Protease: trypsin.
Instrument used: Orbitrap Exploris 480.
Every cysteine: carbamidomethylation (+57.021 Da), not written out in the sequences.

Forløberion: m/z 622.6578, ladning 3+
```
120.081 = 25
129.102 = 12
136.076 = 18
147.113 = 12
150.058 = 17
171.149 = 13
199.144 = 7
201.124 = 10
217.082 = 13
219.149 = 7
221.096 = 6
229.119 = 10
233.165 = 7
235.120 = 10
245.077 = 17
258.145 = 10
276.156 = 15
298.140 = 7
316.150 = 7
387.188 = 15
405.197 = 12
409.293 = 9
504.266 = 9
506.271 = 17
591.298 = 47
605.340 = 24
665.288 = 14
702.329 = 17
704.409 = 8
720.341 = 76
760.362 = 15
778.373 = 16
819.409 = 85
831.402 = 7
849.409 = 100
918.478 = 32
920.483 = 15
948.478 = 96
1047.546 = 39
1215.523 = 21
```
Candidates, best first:
1) DEVPHSIAVVVESVEEK, 0.99
Modified residues: none
Elemental formula: C81H132N20O30
Theoretical neutral mass: 1864.9418 Da
Cleavages seen: 12 of 16
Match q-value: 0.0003
Residues whose order the peaks leave open: D1-E2, V3-S6
Ions assigned:
147.11: y1+
276.16: y2+
405.20: y3+
504.27: y4+
591.30: y5+
720.34: y6+
819.41: y7+
918.48: y8+
245.08: b2+
665.29: b6+
778.37: b7+
849.41: b8+
948.48: b9+
1047.55: b10+
129.10: y1-H2O+
258.15: y2-H2O+
387.19: y3-H2O+
702.33: y6-H2O+
760.36: b7-H2O+
831.40: b8-H2O+
217.08: a2+
316.15: a3+
920.48: a9+
171.15: internal VV-CO
199.14: internal VV
201.12: internal SI
229.12: internal EV
235.12: internal PH
506.27: internal PHSIA
605.34: internal PHSIAV